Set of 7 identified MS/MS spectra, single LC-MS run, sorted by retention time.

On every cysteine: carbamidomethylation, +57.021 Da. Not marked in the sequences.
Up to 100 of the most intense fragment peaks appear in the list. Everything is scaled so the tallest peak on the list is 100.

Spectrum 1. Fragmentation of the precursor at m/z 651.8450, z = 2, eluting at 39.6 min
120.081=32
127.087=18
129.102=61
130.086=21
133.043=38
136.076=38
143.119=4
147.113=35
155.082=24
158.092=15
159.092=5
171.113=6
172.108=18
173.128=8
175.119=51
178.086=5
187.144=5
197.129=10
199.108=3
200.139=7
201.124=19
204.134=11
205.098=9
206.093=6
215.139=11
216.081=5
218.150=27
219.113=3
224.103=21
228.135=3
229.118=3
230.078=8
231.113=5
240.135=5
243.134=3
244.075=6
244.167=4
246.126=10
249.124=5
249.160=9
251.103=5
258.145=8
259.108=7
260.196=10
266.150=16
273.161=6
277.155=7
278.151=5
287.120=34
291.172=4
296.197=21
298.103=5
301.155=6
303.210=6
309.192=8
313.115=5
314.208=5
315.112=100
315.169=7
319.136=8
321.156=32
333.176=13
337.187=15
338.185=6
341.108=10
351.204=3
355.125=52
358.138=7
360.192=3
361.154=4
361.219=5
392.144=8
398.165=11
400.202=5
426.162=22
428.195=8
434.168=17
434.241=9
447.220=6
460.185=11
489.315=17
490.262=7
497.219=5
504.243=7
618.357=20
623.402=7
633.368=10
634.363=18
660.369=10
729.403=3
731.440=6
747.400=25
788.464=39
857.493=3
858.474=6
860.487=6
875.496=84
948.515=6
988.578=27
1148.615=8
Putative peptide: [Delta:H(2)C(2)]-AGCLSGIESVRK
Match confidence: fairly high
Runners-up: none found
Precursor mass error: -0.6 ppm
Ions assigned: 147.113 (y1 +K), 489.315 (y4 +SVR), 618.357 (y5 +E), 731.440 (y6 +I), 788.464 (y7 +G), 875.496 (y8 +S), 988.578 (y9 +L), 1148.615 (y10 +C), 155.082 (b2 +[Delta:H(2)C(2)]-AG), 315.112 (b3 +C), 428.195 (b4 +L), 129.102 (y1-H2O), 130.086 (y1-NH3), 857.493 (y8-H2O), 858.474 (y8-NH3), 497.219 (b5-H2O), 127.087 (a2), 287.120 (a3), 400.202 (a4), 240.135 (int. LSG-H2O), 258.145 (int. LSG), 361.154 (int. CLS), 133.043 (immonium C(cam))

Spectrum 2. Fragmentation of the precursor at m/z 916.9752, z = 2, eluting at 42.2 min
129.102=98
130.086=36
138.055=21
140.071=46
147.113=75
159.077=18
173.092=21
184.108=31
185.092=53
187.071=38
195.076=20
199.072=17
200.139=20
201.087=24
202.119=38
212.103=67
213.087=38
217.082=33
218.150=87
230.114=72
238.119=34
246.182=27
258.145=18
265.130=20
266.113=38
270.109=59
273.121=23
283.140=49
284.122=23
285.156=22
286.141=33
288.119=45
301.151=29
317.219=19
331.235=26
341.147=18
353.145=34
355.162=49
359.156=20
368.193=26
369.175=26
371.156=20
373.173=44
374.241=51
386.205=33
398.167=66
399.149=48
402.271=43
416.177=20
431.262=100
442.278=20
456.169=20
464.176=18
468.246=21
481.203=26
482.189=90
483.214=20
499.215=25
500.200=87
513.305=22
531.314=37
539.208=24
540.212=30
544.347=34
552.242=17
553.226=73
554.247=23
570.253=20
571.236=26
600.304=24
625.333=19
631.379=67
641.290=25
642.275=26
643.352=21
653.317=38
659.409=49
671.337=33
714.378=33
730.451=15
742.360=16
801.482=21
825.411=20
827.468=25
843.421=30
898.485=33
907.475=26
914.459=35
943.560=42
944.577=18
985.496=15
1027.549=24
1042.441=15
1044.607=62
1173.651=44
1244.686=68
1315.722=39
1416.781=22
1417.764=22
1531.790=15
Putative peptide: QTADTAAETGNLKEAIAK at M+1
Match confidence: high
Runners-up: none found
Ions assigned: 147.113 (y1 +K), 218.150 (y2 +A), 331.235 (y3 +I), 402.271 (y4 +A), 531.314 (y5 +E), 659.409 (y6 +K), 943.560 (y9 +GNL), 1044.607 (y10 +T), 1173.651 (y11 +E), 1244.686 (y12 +A), 1315.722 (y13 +A), 1416.781 (y14 +T), 1531.790 (y15 +D), 230.114 (b2 +QT), 301.151 (b3 +A), 416.177 (b4 +D), 843.421 (b17++), 129.102 (y1-H2O), 130.086 (y1-NH3), 200.139 (y2-H2O), 513.305 (y5-H2O), 212.103 (b2-H2O), 213.087 (b2-NH3), 283.140 (b3-H2O), 284.122 (b3-NH3), 398.167 (b4-H2O), 399.149 (b4-NH3), 499.215 (b5-H2O), 500.200 (b5-NH3), 570.253 (b6-H2O), 571.236 (b6-NH3), 641.290 (b7-H2O), 642.275 (b7-NH3), 1042.441 (b11-H2O), 742.360 (b15-H2O++), 202.119 (a2), 907.475 (p-H2O++), 159.077 (int. TG), 173.092 (int. TA), 187.071 (int. AD), 199.072 (int. DT-H2O), 201.087 (int. AE), 217.082 (int. DT), 258.145 (int. KE), 270.109 (int. TAD-H2O), 273.121 (int. TGN), 285.156 (int. GNL), 288.119 (int. TAD), 359.156 (int. ADTA), 373.173 (int. TAAE), 386.205 (int. TGNL)

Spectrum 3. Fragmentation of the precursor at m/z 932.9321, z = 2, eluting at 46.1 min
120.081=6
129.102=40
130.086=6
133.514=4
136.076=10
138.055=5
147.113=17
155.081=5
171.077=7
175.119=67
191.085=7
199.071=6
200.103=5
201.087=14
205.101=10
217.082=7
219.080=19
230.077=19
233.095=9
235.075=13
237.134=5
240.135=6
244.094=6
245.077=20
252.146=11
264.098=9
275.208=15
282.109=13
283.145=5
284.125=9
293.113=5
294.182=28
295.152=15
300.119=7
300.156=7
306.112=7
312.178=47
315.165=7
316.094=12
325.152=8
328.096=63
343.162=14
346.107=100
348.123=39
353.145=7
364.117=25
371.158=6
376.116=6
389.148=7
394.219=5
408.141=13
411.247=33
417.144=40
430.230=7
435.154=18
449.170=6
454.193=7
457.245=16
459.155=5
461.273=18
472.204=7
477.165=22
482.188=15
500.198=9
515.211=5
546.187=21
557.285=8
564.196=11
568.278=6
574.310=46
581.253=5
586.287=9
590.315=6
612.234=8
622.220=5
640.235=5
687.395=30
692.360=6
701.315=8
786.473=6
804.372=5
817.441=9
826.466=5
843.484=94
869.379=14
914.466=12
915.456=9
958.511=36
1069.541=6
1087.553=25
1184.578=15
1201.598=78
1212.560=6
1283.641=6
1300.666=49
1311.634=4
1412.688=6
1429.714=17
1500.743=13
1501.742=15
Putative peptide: ESM[Oxidation]AEVNEDGVIYVHR at M+1
Match confidence: high
Runners-up: none found
Ions assigned: 175.119 (y1 +R), 312.178 (y2 +H), 411.247 (y3 +V), 574.310 (y4 +Y), 687.395 (y5 +I), 843.484 (y7 +GV), 958.511 (y8 +D), 1087.553 (y9 +E), 1201.598 (y10 +N), 1300.666 (y11 +V), 1429.714 (y12 +E), 1500.743 (y13 +A), 217.082 (b2 +ES), 364.117 (b3 +M[Oxidation]), 435.154 (b4 +A), 564.196 (b5 +E), 295.152 (y2-NH3), 394.219 (y3-NH3), 557.285 (y4-NH3), 826.466 (y7-NH3), 1069.541 (y9-H2O), 1184.578 (y10-NH3), 1283.641 (y11-NH3), 1412.688 (y12-NH3), 199.071 (b2-H2O), 300.119 (b3-CH4SO), 346.107 (b3-H2O), 371.158 (b4-CH4SO), 417.144 (b4-H2O), 500.198 (b5-CH4SO), 546.187 (b5-H2O), 191.085 (int. M[Oxidation]A-CO), 201.087 (int. AE), 219.080 (int. M[Oxidation]A), 235.075 (int. SM[Oxidation]), 237.134 (int. VH), 244.094 (int. NE), 245.077 (int. ED), 300.156 (int. AEV), 306.112 (int. SM[Oxidation]A), 325.152 (int. EVN-H2O), 343.162 (int. EVN), 348.123 (int. M[Oxidation]AE), 472.204 (int. EVNE), 136.076 (immonium Y), 1501.742 (y13 isotope)

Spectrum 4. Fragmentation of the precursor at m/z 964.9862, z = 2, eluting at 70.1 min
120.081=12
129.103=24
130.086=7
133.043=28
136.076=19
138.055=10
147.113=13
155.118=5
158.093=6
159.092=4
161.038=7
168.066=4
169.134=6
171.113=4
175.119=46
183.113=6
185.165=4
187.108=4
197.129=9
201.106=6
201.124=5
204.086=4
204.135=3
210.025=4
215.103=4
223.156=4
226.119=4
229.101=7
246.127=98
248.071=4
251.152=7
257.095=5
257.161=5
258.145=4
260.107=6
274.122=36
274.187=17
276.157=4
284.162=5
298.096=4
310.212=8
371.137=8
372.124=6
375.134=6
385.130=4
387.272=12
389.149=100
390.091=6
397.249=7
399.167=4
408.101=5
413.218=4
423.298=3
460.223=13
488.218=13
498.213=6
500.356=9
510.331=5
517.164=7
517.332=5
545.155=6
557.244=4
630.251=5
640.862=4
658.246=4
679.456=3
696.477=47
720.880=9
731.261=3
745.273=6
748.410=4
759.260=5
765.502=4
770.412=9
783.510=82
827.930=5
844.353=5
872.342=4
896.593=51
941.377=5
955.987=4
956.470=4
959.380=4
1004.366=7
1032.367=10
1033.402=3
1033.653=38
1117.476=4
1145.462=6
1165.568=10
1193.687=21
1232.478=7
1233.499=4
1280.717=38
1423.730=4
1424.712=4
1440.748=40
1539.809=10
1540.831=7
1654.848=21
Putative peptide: CIDVCSCHLSPVLIVR at M+1
Match confidence: high
Runners-up: none found
Ions assigned: 175.119 (y1 +R), 274.187 (y2 +V), 387.272 (y3 +I), 500.356 (y4 +L), 696.477 (y6 +PV), 783.510 (y7 +S), 896.593 (y8 +L), 1033.653 (y9 +H), 517.332 (y9++), 1193.687 (y10 +C), 1280.717 (y11 +S), 640.862 (y11++), 1440.748 (y12 +C), 720.880 (y12++), 1539.809 (y13 +V), 770.412 (y13++), 1654.848 (y14 +D), 827.930 (y14++), 274.122 (b2 +CI), 389.149 (b3 +D), 488.218 (b4 +V), 1032.367 (b8), 1145.462 (b9 +L), 1232.478 (b10 +S), 158.093 (y1-NH3), 257.161 (y2-NH3), 679.456 (y6-NH3), 765.502 (y7-H2O), 1423.730 (y12-NH3), 371.137 (b3-H2O), 133.043 (a1), 246.127 (a2), 460.223 (a4), 169.134 (int. PV-CO), 183.113 (int. LS-H2O), 187.108 (int. DV-CO), 197.129 (int. PV), 201.124 (int. LS), 215.103 (int. DV), 223.156 (int. HL-CO), 248.071 (int. CS), 251.152 (int. HL), 260.107 (int. VC), 284.162 (int. SPV), 298.096 (int. CH), 310.212 (int. PVL), 375.134 (int. DVC), 385.130 (int. SCH), 390.091 (int. CSC-H2O), 408.101 (int. CSC), 423.298 (int. PVLI), 498.213 (int. SCHL)

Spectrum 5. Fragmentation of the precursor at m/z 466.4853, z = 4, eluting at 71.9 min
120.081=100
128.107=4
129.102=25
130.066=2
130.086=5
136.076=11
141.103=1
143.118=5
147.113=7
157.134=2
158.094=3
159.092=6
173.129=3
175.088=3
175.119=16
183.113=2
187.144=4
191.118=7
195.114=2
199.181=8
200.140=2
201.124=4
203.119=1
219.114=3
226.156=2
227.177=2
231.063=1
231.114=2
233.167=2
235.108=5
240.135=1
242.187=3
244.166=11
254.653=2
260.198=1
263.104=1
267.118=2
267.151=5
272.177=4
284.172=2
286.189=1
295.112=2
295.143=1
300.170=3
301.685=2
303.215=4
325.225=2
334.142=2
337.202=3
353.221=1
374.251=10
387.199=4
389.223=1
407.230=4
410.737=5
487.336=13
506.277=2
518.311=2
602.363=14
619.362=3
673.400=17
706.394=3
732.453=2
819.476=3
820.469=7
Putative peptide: LKM[Oxidation]FEDDFFADLAKR at M+1
Match confidence: high
Runners-up: none found
Ions assigned: 175.119 (y1 +R), 303.215 (y2 +K), 374.251 (y3 +A), 487.336 (y4 +L), 602.363 (y5 +D), 301.685 (y5++), 673.400 (y6 +A), 337.202 (y6++), 820.469 (y7 +F), 410.737 (y7++), 242.187 (b2 +LK), 389.223 (b3 +M[Oxidation]), 195.114 (b3++), 158.094 (y1-NH3), 286.189 (y2-NH3), 325.225 (b3-CH4SO), 191.118 (int. FA-CO), 200.140 (int. AK), 219.114 (int. FA), 231.063 (int. DD), 235.108 (int. DF-CO), 263.104 (int. DF), 267.118 (int. M[Oxidation]F-CO), 267.151 (int. FF-CO), 295.112 (int. M[Oxidation]F), 295.143 (int. FF), 334.142 (int. FAD), 120.081 (immonium F)

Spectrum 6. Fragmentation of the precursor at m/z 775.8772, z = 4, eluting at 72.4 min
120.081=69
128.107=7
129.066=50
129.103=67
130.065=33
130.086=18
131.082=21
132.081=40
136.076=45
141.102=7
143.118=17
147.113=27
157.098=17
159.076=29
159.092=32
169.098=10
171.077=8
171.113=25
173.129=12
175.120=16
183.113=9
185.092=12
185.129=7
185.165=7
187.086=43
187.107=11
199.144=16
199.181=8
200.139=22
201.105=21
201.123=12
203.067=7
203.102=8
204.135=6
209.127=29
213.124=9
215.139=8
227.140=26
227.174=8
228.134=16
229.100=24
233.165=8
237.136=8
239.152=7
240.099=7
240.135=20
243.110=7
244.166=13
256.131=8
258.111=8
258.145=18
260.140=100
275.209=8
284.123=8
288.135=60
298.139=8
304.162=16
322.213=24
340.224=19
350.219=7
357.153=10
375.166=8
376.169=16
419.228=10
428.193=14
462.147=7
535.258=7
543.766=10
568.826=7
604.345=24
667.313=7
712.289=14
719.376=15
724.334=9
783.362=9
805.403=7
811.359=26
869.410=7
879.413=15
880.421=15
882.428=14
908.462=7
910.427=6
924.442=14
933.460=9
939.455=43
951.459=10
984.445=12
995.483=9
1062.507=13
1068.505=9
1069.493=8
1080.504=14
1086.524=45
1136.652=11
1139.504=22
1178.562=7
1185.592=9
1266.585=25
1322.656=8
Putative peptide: TWSAVSGSDDIHVIAGDTTVFGYDSNQKK at M+2
Match confidence: fairly high
Runners-up: none found
Ions assigned: 147.113 (y1 +K), 275.209 (y2 +K), 604.345 (y5 +SNQ), 719.376 (y6 +D), 882.428 (y7 +Y), 939.455 (y8 +G), 1086.524 (y9 +F), 543.766 (y9++), 1185.592 (y10 +V), 288.135 (b2 +TW), 375.166 (b3 +S), 129.103 (y1-H2O), 130.086 (y1-NH3), 1068.505 (y9-H2O), 1069.493 (y9-NH3), 535.258 (y9-NH3++), 357.153 (b3-H2O), 428.193 (b4-H2O), 260.140 (a2), 240.135 (int. SAV-H2O), 258.145 (int. SAV), 350.219 (int. IHV), 120.081 (immonium F), 136.076 (immonium Y), 159.092 (immonium W)

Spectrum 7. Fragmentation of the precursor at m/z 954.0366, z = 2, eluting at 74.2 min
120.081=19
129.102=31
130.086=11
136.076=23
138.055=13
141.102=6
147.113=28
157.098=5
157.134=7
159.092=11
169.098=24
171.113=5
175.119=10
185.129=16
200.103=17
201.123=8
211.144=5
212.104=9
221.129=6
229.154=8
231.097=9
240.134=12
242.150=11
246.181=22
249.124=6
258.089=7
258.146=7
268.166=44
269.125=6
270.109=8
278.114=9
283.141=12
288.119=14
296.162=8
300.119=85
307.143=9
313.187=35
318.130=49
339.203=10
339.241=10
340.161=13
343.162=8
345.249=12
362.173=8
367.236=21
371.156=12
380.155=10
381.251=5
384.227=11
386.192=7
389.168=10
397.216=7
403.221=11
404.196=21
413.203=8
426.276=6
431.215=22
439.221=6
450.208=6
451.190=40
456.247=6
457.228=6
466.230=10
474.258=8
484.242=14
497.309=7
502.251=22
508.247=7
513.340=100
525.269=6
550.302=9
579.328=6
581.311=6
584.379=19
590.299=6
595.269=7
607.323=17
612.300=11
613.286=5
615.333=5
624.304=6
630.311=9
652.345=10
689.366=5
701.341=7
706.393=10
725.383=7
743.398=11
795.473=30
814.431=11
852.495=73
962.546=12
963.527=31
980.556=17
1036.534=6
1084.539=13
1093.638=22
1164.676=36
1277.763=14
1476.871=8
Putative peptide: SSE[Methyl]IAQLAIQGPNAPAVVK
Match confidence: fairly high
Runners-up: none found
Precursor mass error: +3.3 ppm
Ions assigned: 147.113 (y1 +K), 246.181 (y2 +V), 345.249 (y3 +V), 513.340 (y5 +PA), 584.379 (y6 +A), 795.473 (y8 +PN), 852.495 (y9 +G), 980.556 (y10 +Q), 1093.638 (y11 +I), 1164.676 (y12 +A), 1277.763 (y13 +L), 318.130 (b3 +SSE[Methyl]), 431.215 (b4 +I), 502.251 (b5 +A), 630.311 (b6 +Q), 743.398 (b7 +L), 814.431 (b8 +A), 129.102 (y1-H2O), 130.086 (y1-NH3), 229.154 (y2-NH3), 963.527 (y10-NH3), 300.119 (b3-H2O), 413.203 (b4-H2O), 484.242 (b5-H2O), 612.300 (b6-H2O), 613.286 (b6-NH3), 725.383 (b7-H2O), 403.221 (a4), 474.258 (a5), 141.102 (int. AP-CO), 157.134 (int. IA-CO), 169.098 (int. AP), 171.113 (int. AV), 185.129 (int. IA), 200.103 (int. AQ), 212.104 (int. PN), 231.097 (int. SE[Methyl]), 240.134 (int. APA), 242.150 (int. QL), 268.166 (int. PAV), 269.125 (int. GPN), 283.141 (int. QGP), 313.187 (int. IAQ), 339.203 (int. APAV), 340.161 (int. GPNA), 367.236 (int. PAVV), 384.227 (int. AQLA), 456.247 (int. E[Methyl]IAQ), 550.302 (int. PNAPAV)

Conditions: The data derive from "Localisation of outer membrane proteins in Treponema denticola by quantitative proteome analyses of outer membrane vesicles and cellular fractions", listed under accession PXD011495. Sample source (organism): Treponema denticola ATCC 35405. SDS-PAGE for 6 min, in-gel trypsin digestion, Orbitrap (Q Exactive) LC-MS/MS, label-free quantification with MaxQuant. Sample conditions: strain: ATCC 35405. The protease here was trypsin. The mass spectrometer used was Q Exactive, with HCD as the fragmentation method.